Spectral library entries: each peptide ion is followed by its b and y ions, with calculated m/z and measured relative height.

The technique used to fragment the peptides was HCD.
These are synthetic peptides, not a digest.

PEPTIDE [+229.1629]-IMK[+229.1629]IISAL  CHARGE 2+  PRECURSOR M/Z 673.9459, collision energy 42
132.10 [0.04] (y1)
203.14 [0.04] (y2)
343.25 [0.44] (b1)
472.82 [1.00] (b4^2)
474.29 [0.33] (b2)
529.36 [0.64] (b5^2)
572.88 [0.53] (b6^2)
608.40 [0.13] (b7^2)
831.55 [0.09] (b3)
873.60 [0.12] (y6)
944.64 [0.08] (b4)
1004.64 [0.16] (y7)

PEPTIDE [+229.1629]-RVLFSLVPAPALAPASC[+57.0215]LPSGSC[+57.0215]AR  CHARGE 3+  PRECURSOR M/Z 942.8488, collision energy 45
175.12 [0.35] (y1)
193.64 [0.03] (b1^2)
246.16 [0.07] (y2)
299.72 [0.02] (b3^2)
367.67 [0.02] (y7^2)
373.25 [0.06] (b4^2)
386.27 [0.18] (b1)
406.19 [0.07] (y3)
416.77 [0.45] (b5^2)
473.31 [0.42] (b6^2)
485.34 [0.04] (b2)
493.22 [0.04] (y4)
522.84 [0.50] (b7^2)
550.24 [0.13] (y5)
571.37 [0.16] (b8^2)
598.42 [0.03] (b3)
606.89 [0.27] (b9^2)
637.27 [0.14] (y6)
655.41 [0.05] (b10^2)
690.93 [0.06] (b11^2)
734.33 [1.00] (y7)
745.49 [0.10] (b4)
831.52 [0.05] (b14^2)
832.52 [0.44] (b5)
847.41 [0.20] (y8)
910.55 [0.18] (b16^2)
945.61 [0.73] (b6)
1007.44 [0.13] (y9)
1044.68 [0.60] (b7)
1094.47 [0.26] (y10)
1141.73 [0.06] (b8)
1165.51 [0.16] (y11)
1212.77 [0.24] (b9)
1262.56 [0.87] (y12)
1333.60 [0.19] (y13)
1380.86 [0.06] (b11)
1446.68 [0.05] (y14)
1517.72 [0.02] (y15)
1614.77 [0.04] (y16)

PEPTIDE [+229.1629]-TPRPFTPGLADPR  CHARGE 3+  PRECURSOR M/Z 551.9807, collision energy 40
175.12 [0.35] (y1)
272.17 [1.00] (y2)
292.69 [0.01] (b3^2)
331.22 [0.07] (b1)
465.27 [0.01] (b6^2)
542.31 [0.05] (b8^2)
584.37 [0.01] (b3)
598.85 [0.05] (b9^2)
634.37 [0.04] (b10^2)
691.89 [0.16] (b11^2)
929.54 [0.01] (b6)
1083.61 [0.03] (b8)
1226.66 [0.05] (y11)

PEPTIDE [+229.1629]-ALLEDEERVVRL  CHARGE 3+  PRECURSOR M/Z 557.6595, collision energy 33
132.10 [0.02] (y1)
288.20 [0.04] (y2)
301.21 [0.06] (b1)
321.72 [0.13] (y5^2)
386.25 [0.74] (y6^2)
387.27 [0.06] (y3)
414.29 [0.18] (b2)
450.77 [1.00] (y7^2)
486.34 [0.09] (y4)
508.28 [0.34] (y8^2)
527.38 [0.23] (b3)
572.80 [0.03] (y9^2)
593.32 [0.09] (b8^2)
629.34 [0.06] (y10^2)
642.85 [0.05] (b9^2)
656.42 [0.21] (b4)
685.89 [0.07] (y11^2)
692.39 [0.15] (b10^2)
770.44 [0.03] (b11^2)
771.45 [0.52] (b5)
900.49 [0.22] (b6)
1029.53 [0.04] (b7)